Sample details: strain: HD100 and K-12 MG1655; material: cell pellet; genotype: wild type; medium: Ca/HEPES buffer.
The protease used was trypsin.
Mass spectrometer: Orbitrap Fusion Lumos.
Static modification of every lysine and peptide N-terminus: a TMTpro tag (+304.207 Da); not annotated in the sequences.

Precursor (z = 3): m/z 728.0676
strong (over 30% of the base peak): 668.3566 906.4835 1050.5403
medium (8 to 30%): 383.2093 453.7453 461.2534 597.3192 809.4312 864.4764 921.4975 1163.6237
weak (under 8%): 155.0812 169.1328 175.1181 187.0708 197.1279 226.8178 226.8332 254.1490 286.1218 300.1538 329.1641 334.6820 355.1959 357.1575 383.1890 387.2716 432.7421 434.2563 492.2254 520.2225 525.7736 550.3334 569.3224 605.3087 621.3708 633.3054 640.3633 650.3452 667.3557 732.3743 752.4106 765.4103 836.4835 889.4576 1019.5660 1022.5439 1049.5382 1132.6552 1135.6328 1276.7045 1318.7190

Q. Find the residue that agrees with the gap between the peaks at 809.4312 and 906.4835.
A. The gap amounts to 97.0523; the matching residue is proline (P) at residue mass 97.0528.

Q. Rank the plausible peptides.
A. EYAPVGELIPGMAYLVR
Reliability: 99%
Also possible: n/a

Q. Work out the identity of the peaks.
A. 155.0812 -> internal PG | 169.1328 -> internal PV-CO | 175.1181 -> y1 | 187.0708 -> internal GE | 197.1279 -> internal PV | 254.1490 -> internal PVG | 286.1218 -> internal PGM | 300.1538 -> internal GEL | 357.1575 -> internal PGMA | 383.1890 -> internal PVGE | 387.2716 -> y3 | 434.2563 -> b1 | 453.7453 -> y8^2+ | 520.2225 -> internal PGMAY | 550.3334 -> y4 | 569.3224 -> a2 | 597.3192 -> b2 | 621.3708 -> y5 | 633.3054 -> internal PGMAYL | 640.3633 -> a3 | 650.3452 -> b3-H2O | 668.3566 -> b3 | 752.4106 -> y6 | 765.4103 -> b4 | 809.4312 -> y7 | 836.4835 -> a5 | 864.4764 -> b5 | 889.4576 -> y8-NH3 | 906.4835 -> y8 | 921.4975 -> b6 | 1019.5660 -> y9 | 1022.5439 -> a7 | 1050.5403 -> b7 | 1132.6552 -> y10 | 1135.6328 -> a8 | 1163.6237 -> b8 | 1276.7045 -> b9 | 1318.7190 -> y12

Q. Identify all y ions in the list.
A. y1, y3, y4, y5, y6, y7, y8, y9, y10 and y12.

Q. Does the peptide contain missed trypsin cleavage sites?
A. It has none.